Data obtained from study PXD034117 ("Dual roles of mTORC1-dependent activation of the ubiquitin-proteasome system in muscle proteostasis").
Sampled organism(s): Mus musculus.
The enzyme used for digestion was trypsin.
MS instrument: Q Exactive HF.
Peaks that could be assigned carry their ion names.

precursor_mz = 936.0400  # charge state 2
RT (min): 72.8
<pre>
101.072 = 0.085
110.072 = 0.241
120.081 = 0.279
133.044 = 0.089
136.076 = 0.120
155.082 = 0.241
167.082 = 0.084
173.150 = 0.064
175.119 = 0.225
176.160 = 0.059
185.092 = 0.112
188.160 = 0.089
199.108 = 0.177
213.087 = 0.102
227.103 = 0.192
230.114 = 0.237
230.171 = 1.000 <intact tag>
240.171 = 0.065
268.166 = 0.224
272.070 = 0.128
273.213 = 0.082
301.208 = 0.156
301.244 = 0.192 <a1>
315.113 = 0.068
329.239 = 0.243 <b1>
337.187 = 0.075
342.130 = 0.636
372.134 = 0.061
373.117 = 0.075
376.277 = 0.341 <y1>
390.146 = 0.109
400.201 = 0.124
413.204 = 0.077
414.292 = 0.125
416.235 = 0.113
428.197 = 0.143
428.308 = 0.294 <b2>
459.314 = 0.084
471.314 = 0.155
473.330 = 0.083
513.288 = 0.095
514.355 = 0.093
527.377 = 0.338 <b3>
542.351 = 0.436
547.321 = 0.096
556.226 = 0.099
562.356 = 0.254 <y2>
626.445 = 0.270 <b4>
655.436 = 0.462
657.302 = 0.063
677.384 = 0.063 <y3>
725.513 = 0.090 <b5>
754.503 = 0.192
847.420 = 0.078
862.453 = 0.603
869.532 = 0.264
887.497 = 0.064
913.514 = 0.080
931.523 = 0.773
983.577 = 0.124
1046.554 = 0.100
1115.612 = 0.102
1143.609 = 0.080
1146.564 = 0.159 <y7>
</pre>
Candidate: [+229.1629]-VVVVVPNEEDWK[+229.1629] (confidence 0.99)
Modified residues: a TMT 6/10/11-plex tag on the N-terminus and a TMT 6/10/11-plex tag on K12
Elemental formula: C81[13C]8H141N17[15N]2O24
Calculated monoisotopic mass: 1870.0606 Da
Bond coverage: 8 of 11
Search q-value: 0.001
Protein match: Heterogeneous nuclear ribonucleoprotein U-like protein 2 (Hnrnpul2, Q00PI9)
Species: Mus musculus
Measured neutral mass: 1870.065 Da